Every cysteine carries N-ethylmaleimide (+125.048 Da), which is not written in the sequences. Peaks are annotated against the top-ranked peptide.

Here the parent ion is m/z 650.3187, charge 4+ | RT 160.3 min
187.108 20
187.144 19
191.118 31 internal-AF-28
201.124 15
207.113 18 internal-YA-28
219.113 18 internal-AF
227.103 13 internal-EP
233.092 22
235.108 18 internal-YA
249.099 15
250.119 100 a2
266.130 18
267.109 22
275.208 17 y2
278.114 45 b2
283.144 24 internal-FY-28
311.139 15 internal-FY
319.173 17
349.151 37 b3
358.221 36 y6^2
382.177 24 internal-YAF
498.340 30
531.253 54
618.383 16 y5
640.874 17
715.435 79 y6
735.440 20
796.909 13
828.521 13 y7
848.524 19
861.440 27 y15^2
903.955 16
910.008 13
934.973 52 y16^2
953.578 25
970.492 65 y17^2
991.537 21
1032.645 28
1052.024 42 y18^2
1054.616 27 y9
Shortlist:
  NYAFYAFGTDHQEPELPTIEKK 99%
Mods: none | Molecular formula: C120H172N28O37 | Calculated monoisotopic mass: 2597.2438 Da | Bonds covered: 11 of 21 | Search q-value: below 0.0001 | Protein: TEP1-F (Tep4, M9PDR0) | Protein positions: 424-445 | Order not fixed by the main ion series: N1-Y2, G8-E13, P14-E15, T18-E20

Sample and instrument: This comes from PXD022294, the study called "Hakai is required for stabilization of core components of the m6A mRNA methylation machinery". The sample was obtained from Drosophila melanogaster. Experimental condition: strain: S2R+; material: cells; genotype: control knockdown (lacZ dsRNA). The digestion used trypsin. The measurements used Q Exactive Plus as the mass spectrometer and HCD for fragmentation.